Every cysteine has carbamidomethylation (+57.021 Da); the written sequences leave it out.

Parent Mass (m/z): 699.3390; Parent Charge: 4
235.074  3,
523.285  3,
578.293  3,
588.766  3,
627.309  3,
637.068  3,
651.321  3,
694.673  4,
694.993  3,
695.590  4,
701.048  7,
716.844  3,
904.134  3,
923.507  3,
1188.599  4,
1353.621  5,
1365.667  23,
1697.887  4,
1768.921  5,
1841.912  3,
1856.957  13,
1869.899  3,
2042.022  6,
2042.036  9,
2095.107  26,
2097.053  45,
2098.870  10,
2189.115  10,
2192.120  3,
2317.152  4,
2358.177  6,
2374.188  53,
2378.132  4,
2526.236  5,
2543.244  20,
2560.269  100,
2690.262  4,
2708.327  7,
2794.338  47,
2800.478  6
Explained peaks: b2+ (235.074), y5+ (578.293), y13+ (1697.887), y14+ (1768.921), y16+ (2042.036), y17+ (2189.115), y18+ (2317.152), y19+ (2374.188), y20-NH3+ (2543.244), y20+ (2560.269), y21-NH3+ (2690.262), parent+ (2794.338)
Best hit: SM(+15.99)WGQFWSAHQRFFKYLCIASK [90%]
Formula: C131H184N34O31S2
Intensity explained: 56%
Backbone bonds with an ion: 8 of 21
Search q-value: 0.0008
Taxon: Mus musculus
Measured neutral mass: 2793.327 Da

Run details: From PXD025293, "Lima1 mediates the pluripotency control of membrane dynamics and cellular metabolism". The sample derives from Mus musculus. Experimental condition: treatment: proximity-dependent biotinylation of Lima1 interactors; extract: anti-biotin antibody enrichment of biotinylated peptides. The peptides result from digestion with trypsin. Mass spectrometer: timsTOF Pro. These are deconvoluted peaks, so an ion of higher charge, the precursor included, can appear at its 1+ m/z.